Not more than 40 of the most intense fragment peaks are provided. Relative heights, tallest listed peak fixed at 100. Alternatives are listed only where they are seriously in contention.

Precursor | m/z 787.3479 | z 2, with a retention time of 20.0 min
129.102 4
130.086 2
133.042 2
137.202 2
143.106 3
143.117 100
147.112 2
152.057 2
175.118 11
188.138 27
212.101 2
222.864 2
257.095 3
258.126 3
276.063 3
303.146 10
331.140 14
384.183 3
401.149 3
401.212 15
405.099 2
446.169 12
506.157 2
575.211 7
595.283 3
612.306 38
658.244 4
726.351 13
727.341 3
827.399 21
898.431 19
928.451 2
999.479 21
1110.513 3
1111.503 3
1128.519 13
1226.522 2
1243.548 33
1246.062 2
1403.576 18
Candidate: (+57.02)-LC(+57.02)DETATNPNPER
Match confidence: medium, 80%
Precursor neutral mass: 1572.681 Da
Peak assignments: 133.042 is immonium C(cam) | 143.117 is a1 | 175.118 is y1 | 212.101 is int. NP | 276.063 is int. C(+57.02)D | 303.146 is a2 | 331.140 is b2 | 384.183 is y3-NH3 | 401.212 is y3 | 446.169 is b3 | 575.211 is b4 | 595.283 is y5-NH3 | 612.306 is y5 | 658.244 is b5-H2O | 726.351 is y6 | 827.399 is y7 | 898.431 is y8 | 999.479 is y9 | 1110.513 is y10-H2O | 1111.503 is y10-NH3 | 1128.519 is y10 | 1226.522 is y11-NH3 | 1243.548 is y11 | 1403.576 is y12

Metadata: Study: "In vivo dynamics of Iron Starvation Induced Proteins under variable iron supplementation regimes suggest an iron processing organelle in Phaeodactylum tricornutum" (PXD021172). The sample is from Phaeodactylum tricornutum. The sample: material: cells. Digestion of the proteins employed trypsin. Spectra from Q Exactive Plus.